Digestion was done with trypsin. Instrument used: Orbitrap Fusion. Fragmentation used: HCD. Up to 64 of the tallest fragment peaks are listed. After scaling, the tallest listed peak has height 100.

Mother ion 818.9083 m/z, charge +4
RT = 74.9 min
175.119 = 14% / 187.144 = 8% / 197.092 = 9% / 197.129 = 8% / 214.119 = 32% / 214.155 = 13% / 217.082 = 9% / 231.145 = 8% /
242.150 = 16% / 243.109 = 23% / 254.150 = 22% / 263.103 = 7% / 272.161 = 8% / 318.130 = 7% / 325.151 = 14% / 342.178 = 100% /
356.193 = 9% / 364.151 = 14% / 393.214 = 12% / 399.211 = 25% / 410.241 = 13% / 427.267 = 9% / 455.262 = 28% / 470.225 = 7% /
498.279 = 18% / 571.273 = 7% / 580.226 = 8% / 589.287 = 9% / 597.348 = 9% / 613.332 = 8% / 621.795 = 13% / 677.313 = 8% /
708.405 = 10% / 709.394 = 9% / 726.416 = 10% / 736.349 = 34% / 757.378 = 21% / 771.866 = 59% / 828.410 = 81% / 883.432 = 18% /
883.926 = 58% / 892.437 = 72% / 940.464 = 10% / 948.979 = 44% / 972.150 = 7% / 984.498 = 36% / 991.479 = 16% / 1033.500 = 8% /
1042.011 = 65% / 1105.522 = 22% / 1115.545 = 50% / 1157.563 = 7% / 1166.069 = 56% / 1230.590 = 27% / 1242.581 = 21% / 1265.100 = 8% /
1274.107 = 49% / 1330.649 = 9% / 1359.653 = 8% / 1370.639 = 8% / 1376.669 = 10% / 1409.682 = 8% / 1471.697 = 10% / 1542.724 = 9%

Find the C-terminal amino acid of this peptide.
Arginine, R.

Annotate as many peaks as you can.
175.119  y1
197.092  b2-17
214.119  b2
214.155  internal QI-28
217.082  internal SE
242.150  internal QI
243.109  internal NQ
254.150  internal IGT-18
263.103  internal FD
272.161  internal IGT
318.130  internal SET
325.151  b3-17
342.178  b3
356.193  internal NQI
364.151  internal TFD
399.211  y3
427.267  a4
455.262  b4
498.279  y4
597.348  y5
613.332  b6
621.795  y10^2+
677.313  y11-17^2+
708.405  b7-18
709.394  b7-17
726.416  b7
736.349  y12^2+
757.378  y6
771.866  y13^2+
828.410  y7
883.432  y15-18^2+
883.926  y15-17^2+
892.437  y15^2+
940.464  y16-17^2+
948.979  y16^2+
984.498  y17^2+
991.479  y8
1033.500  b28^3+
1042.011  y18^2+
1105.522  y9
1115.545  y19^2+
1157.563  y20-17^2+
1166.069  y20^2+
1230.590  y21^2+
1242.581  y10
1265.100  y22-18^2+
1274.107  y22^2+
1330.649  y23^2+
1359.653  b13-17
1370.639  y11
1376.669  b13
1409.682  y25^2+
1471.697  y12
1542.724  y13

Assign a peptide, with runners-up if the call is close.
VNQIGTLSETFDAIQLATQHNYAC[Carbamidomethyl]VVSHR
Estimated confidence: near certain, 99%
Other candidates: -

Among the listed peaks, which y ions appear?
y1, y3, y4, y5, y6, y7, y8, y9, y10, y11, y12, y13, y15, y16, y17, y18, y19, y20, y21, y22, y23 and y25.

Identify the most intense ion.
The ion at m/z 342.178 is b3, corresponding to the first 3 residues (VNQ), charge 1+.

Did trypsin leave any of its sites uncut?
None.

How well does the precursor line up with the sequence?
We calculate m/z 818.9084, so the error is -0.1 ppm.